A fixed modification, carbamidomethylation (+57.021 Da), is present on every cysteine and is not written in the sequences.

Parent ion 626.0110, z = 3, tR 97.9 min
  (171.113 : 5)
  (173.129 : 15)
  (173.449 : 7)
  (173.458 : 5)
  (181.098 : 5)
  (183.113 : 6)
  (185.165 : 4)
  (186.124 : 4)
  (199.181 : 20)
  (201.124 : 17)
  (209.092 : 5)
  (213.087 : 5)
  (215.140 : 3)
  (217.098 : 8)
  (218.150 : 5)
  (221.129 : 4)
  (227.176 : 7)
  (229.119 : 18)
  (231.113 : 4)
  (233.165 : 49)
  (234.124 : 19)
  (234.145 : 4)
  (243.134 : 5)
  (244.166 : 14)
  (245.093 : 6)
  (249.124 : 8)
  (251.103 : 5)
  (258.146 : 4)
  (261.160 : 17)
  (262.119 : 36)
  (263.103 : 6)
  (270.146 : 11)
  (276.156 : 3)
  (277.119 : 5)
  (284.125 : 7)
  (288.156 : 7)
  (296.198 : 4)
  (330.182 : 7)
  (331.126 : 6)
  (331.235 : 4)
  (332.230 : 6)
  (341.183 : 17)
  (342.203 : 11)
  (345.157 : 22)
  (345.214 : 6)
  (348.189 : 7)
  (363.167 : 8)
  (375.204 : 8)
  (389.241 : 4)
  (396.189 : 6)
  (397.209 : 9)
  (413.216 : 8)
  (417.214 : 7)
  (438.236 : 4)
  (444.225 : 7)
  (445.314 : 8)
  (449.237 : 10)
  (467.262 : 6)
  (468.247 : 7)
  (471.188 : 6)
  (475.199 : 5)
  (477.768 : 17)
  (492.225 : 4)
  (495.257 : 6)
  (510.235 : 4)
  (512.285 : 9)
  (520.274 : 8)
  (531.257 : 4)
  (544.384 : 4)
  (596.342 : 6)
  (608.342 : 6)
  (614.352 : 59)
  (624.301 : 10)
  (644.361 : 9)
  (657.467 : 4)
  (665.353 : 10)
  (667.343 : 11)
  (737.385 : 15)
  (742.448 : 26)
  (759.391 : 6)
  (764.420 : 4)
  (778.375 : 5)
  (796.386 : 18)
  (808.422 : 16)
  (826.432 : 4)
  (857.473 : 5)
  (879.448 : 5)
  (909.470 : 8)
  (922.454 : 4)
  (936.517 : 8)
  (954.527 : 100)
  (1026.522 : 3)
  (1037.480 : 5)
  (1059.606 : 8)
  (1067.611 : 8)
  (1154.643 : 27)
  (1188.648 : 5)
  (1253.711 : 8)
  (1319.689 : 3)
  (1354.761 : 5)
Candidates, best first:
1. IFNFTVSIPDKPGELAK (99%)
Modified residues: none
Molecular formula: C88H138N20O25
Error: -1.6 ppm
Backbone bonds with an ion: 12 of 16
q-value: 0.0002
Protein match: threonine ammonia-lyase (ilvA, D5RDB3)
Protein positions: 323-339
Neutral mass: 1875.011 Da
Order taken from the database: I1-F2, P12-E14, A16-K17
Peak labels: 201.124: y2-NH3, 218.150: y2, 233.165: a2, 261.160: b2, 270.146: TVS-H2O internal, 284.125: PGE internal, 288.156: TVS internal, 331.235: y3, 341.183: PDK internal, 345.157: NFT-H2O internal, 363.167: NFT internal, 375.204: b3, 397.209: PGEL internal, 438.236: PDKP internal, 468.247: PGELA internal, 477.768: y9 2+, 495.257: PDKPG internal, 510.235: FNFT internal, 596.342: y6-H2O, 614.352: y6, 624.301: PDKPGE internal, 742.448: y7, 857.473: y8, 936.517: y9-H2O, 954.527: y9, 1067.611: y10, 1154.643: y11, 1253.711: y12, 1354.761: y13
Probable second peptide in the scan: LDLIEFATNSK (2+, m/z 625.84): 229.119: b2, 234.145: y2, 342.203: b3, 348.189: y3, 449.237: y4, 520.274: y5, 667.343: y6, 796.386: y7, 909.470: y8

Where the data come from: The sample material stems from Fusobacterium nucleatum subsp. nucleatum ATCC 23726. Recorded for this sample: strain: ATCC 23726; material: cells; genome: NZ_CP028109.1. Digest: trypsin. Setup: Orbitrap Fusion, HCD.